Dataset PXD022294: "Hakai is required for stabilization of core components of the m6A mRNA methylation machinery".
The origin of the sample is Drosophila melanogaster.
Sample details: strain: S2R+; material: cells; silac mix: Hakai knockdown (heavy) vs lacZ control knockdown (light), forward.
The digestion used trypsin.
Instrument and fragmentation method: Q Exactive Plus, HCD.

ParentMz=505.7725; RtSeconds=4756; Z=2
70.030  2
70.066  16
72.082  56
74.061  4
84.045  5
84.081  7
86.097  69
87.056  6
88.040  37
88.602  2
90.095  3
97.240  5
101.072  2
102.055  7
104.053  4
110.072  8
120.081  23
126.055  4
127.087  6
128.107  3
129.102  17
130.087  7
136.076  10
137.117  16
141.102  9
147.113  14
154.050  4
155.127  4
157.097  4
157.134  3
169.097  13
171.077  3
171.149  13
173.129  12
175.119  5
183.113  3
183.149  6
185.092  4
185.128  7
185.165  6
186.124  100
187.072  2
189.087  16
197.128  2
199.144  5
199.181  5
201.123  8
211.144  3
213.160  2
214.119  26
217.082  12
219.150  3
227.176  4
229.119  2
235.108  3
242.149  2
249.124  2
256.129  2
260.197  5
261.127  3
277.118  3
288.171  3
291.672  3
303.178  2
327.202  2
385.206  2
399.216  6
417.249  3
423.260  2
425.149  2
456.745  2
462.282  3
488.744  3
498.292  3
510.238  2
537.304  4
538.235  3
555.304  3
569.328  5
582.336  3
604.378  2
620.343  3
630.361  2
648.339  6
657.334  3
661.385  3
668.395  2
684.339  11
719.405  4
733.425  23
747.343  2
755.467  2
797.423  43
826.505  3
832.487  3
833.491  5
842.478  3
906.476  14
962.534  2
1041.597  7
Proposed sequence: NVLM(ox)NYLK (0.99)
Modified residues: oxidation on M4 | Formula: C45H75N11O13S | Theoretical neutral mass: 1009.5267 Da | Precursor mass error: +3.8 ppm | Matched intensity: 52% | Bonds covered: 6 of 7 | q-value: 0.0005 | Protein's organism: Drosophila melanogaster | Observed mass: 1009.530 Da | Order not shown by the fragments: N1-V2
Peak annotations: 186.124: a2+, 86.097: immonium L/I, 72.082: immonium V, 797.423: y6+, 214.119: b2+, 733.425: y6-CH4SO+, 129.102: y1-H2O+, 147.113: y1+, 684.339: y5+, 136.076: immonium Y, 130.087: y1-NH3+, 84.081: immonium K-NH3, 399.216: y6++, 87.056: a1+, 185.165: internal-VL-CO, 260.197: y2+, 104.053: immonium M, 537.304: y4+, 538.235: internal-LM(ox)NY, 620.343: y5-CH4SO+, 832.487: y7-CH4SO+, 261.127: internal-LM(ox), 327.202: b3+, 423.260: y3+, 425.149: internal-M(ox)NY, 213.160: internal-VL